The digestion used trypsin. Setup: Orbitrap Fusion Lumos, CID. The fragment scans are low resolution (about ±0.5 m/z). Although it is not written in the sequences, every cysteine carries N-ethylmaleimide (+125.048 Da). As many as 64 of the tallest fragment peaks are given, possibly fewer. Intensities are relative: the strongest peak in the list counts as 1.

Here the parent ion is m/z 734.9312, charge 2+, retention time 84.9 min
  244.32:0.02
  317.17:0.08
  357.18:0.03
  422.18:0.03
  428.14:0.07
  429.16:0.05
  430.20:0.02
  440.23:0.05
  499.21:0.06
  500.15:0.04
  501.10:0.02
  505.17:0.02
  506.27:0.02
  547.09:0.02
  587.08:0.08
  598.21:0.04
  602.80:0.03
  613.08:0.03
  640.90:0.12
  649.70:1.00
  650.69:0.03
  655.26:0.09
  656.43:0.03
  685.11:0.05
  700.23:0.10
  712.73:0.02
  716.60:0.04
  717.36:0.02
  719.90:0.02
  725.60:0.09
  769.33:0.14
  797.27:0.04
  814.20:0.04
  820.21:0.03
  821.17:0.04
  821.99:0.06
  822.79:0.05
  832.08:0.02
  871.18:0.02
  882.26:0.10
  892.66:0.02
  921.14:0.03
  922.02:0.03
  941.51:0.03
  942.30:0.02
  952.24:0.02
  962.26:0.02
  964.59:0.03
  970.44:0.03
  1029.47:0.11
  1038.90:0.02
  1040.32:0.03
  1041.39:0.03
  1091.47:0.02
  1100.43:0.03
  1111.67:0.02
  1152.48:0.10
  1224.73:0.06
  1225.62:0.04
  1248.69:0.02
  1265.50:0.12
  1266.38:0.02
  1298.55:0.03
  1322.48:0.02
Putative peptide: VAPTAFINGPAIIGK 99%
Error: +2.0 ppm; Cleavages seen: 10 of 14
Marked peaks: y3 317.17, b5-H2O 422.18, b5 440.23, b6 587.08, y6 598.21, y13-H2O^2+ 640.90, y13^2+ 649.70, y7 655.26, y7 isotope 656.43, b7 700.23, p-H2O^2+ 725.60, y8 769.33, b8-NH3 797.27, b8 814.20, b9 871.18, y9 882.26, y10 1029.47, y11 1100.43, b12 1152.48, b13-NH3 1248.69, b13 1265.50, b13 isotope 1266.38, y13 1298.55, b14 1322.48